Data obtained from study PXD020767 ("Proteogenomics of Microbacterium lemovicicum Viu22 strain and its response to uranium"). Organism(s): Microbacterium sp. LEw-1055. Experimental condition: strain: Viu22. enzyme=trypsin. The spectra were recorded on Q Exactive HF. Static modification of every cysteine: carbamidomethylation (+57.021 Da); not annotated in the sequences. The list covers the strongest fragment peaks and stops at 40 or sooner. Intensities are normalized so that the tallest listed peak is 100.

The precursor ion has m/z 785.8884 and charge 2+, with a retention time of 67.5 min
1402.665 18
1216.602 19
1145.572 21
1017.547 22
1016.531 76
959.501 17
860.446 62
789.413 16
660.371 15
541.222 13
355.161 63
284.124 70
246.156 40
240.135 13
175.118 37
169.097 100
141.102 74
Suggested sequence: APADAEGVAELTAEAR
Estimated probability: 99%
Modifications: none | Elemental formula: C65H107N19O26 | Calculated mass: 1569.7635 Da | Precursor error: -0.8 ppm | Share of listed intensity explained: 97% | Cleavages seen: 11 of 15 | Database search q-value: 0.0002 | Measured neutral mass: 1569.762 Da
Fragment assignments: b2 at 169.097; y10 at 1016.531; a2 at 141.102; int PAD at 284.124; b4 at 355.161; y8 at 860.446; y2 at 246.156; y1 at 175.118; y11 at 1145.572; y12 at 1216.602; y14 at 1402.665; y9 at 959.501; y7 at 789.413; y6 at 660.371; b3 at 240.135; int PADAEG at 541.222